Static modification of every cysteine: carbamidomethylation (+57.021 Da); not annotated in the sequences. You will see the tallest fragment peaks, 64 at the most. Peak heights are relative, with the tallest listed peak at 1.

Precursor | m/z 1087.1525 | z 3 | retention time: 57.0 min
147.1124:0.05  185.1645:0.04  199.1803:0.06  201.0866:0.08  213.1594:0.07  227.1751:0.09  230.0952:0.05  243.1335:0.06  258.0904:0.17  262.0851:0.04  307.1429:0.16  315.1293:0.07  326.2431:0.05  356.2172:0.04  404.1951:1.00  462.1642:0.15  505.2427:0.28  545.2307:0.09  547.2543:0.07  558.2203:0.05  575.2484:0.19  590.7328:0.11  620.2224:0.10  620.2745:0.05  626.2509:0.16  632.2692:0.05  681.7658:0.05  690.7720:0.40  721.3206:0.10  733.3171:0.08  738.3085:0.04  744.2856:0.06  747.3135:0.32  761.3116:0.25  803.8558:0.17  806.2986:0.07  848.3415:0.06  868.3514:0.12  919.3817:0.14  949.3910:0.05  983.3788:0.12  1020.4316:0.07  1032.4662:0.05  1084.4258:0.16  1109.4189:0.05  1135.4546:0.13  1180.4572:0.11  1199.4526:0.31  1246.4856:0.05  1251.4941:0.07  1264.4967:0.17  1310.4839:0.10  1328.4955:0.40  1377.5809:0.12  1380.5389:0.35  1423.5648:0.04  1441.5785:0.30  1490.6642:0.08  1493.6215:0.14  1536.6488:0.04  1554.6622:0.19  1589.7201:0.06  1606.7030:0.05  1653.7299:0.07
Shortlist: {"AENM(+15.99)LGESTCAAELLVLLEDTDM(+15.99)TDTPCK": "99%"}
Calculated monoisotopic mass: 3258.4288 Da | Species: Homo sapiens | Measured neutral mass: 3258.436 Da | Residues whose order the peaks leave open: A1-E2
Matched peaks:
y1	147.1124
internal-LV-CO	185.1645
internal-LL-CO	199.1803
b2	201.0866
internal-LV	213.1594
internal-LL	227.1751
internal-PC-CO	230.0952
internal-EL	243.1335
internal-PC	258.0904
internal-NM(+15.99)	262.0851
y2	307.1429
b3	315.1293
internal-LLV	326.2431
internal-ELL	356.2172
y3	404.1951
b4	462.1642
y4	505.2427
a5	547.2543
b5-NH3	558.2203
b5	575.2484
y5	620.2745
b6	632.2692
y6	721.3206
a7	733.3171
b7-NH3	744.2856
b7	761.3116
b8	848.3415
y7	868.3514
y8-CH4SO	919.3817
b9	949.3910
y8	983.3788
y9-CH4SO	1020.4316
y9	1084.4258
b10	1109.4189
y10-CH4SO	1135.4546
b11	1180.4572
y10	1199.4526
b12	1251.4941
y11-CH4SO	1264.4967
y11-H2O	1310.4839
y11	1328.4955
y12-CH4SO	1377.5809
b13	1380.5389
y12-H2O	1423.5648
y12	1441.5785
y13-CH4SO	1490.6642
b14	1493.6215
y13-H2O	1536.6488
y13	1554.6622
b15	1606.7030
y14	1653.7299

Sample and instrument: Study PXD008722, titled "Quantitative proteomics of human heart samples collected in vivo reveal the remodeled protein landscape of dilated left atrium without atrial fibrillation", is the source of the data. Organism of origin: Homo sapiens. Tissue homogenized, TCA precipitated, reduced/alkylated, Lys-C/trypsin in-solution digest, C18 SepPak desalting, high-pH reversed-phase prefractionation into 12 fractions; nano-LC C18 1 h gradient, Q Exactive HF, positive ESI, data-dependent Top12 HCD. The sample: material: right atrium biopsy; clinical group: mitral valve regurgitation; fraction: 11. Cleavage enzyme: trypsin. Fragmentation mode: HCD.